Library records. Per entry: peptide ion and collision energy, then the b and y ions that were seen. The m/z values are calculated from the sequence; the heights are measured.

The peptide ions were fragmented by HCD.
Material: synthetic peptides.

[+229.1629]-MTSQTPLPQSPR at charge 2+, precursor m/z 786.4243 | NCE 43
175.119: 100 (y(1)); 272.172: 39 (y(2)); 359.204: 20 (y(3)); 361.211: 59 (b(1));
462.258: 29 (b(2)); 487.262: 4 (y(4)); 549.290: 39 (b(3)); 584.315: 39 (y(5));
677.349: 52 (b(4)); 697.399: 5 (y(6)); 778.397: 54 (b(5)); 794.452: 38 (y(7));
875.449: 5 (b(6)); 895.500: 9 (y(8)); 988.534: 16 (b(7)); 1110.590: 11 (y(10));
1211.638: 11 (y(11))

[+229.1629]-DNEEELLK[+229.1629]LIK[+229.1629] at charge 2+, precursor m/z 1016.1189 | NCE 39
345.197: 43 (b(1)); 376.276: 100 (y(1)); 459.240: 17 (b(2)); 489.360: 38 (y(2));
536.897: 7 (y(5)++); 588.283: 27 (b(3)); 593.439: 9 (y(6)++); 602.444: 45 (y(3));
657.960: 11 (y(7)++); 715.401: 53 (b(8)++); 717.325: 33 (b(4)); 722.481: 9 (y(8)++);
771.943: 42 (b(9)++); 828.485: 21 (b(10)++); 844.024: 21 (y(10)++); 846.368: 54 (b(5));
959.452: 46 (b(6)); 959.702: 26 (y(4)); 1072.536: 34 (b(7)); 1072.786: 14 (y(5));
1185.870: 11 (y(6)); 1314.912: 6 (y(7)); 1429.794: 23 (b(8)); 1443.955: 3 (y(8));
1542.878: 8 (b(9)); 1655.962: 4 (b(10)); 1687.041: 3 (y(10))

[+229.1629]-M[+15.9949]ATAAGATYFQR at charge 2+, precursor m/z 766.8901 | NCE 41
175.119: 71 (y(1)); 303.178: 12 (y(2)); 377.206: 12 (b(1)); 450.246: 11 (y(3));
549.290: 5 (b(3)); 613.309: 24 (y(4)); 620.328: 7 (b(4)); 691.365: 11 (b(5));
714.357: 13 (y(5)); 748.386: 14 (b(6)); 785.394: 10 (y(6)); 819.423: 11 (b(7));
842.416: 29 (y(7)); 913.453: 32 (y(8)); 920.471: 9 (b(8)); 984.490: 100 (y(9));
1083.534: 5 (b(9)); 1085.537: 47 (y(10)); 1156.575: 77 (y(11))

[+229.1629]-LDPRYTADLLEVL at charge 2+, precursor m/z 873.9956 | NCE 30
132.102: 2 (y(1)); 231.170: 4 (y(2)); 343.254: 2 (b(1)); 458.281: 94 (b(2));
581.309: 20 (b(8)++); 637.851: 7 (b(9)++); 694.393: 13 (b(10)++); 758.914: 66 (b(11)++);
808.448: 38 (b(12)++); 873.493: 11 (y(8)); 874.498: 100 (b(5)); 1161.610: 2 (b(8));
1274.694: 2 (b(9)); 1289.710: 65 (y(11)); 1387.778: 3 (b(10)); 1516.821: 4 (b(11))